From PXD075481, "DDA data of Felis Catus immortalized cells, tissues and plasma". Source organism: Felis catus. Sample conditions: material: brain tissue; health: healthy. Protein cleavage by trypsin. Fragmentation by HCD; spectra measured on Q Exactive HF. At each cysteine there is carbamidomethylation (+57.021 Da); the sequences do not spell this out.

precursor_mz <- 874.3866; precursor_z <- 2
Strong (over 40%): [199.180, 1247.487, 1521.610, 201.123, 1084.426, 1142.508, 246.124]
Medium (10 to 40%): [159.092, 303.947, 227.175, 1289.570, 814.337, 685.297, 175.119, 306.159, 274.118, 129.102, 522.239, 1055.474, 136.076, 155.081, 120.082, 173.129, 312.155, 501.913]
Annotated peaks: y1 +R (175.119), y2 +M (306.159), y4 +SE (522.239), y5 +Y (685.297), y6 +E (814.337), y8 +QL (1055.474), y9 +S (1142.508), y10 +F (1289.570), b3-H2O (312.155), a2 (201.123), immonium F (120.082), immonium Y (136.076)
Peptide: DLTEFSQLEYSEMR
Reliability: 99%
Other possibilities: none
PTMs: none | Calculated monoisotopic mass: 1746.7771 Da | Bond coverage: 8 of 13 | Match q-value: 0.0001 | Taxon: Felis catus | Observed mass: 1746.759 Da | Order not fixed by the main ion series: D1-E4, Q7-L8, S11-E12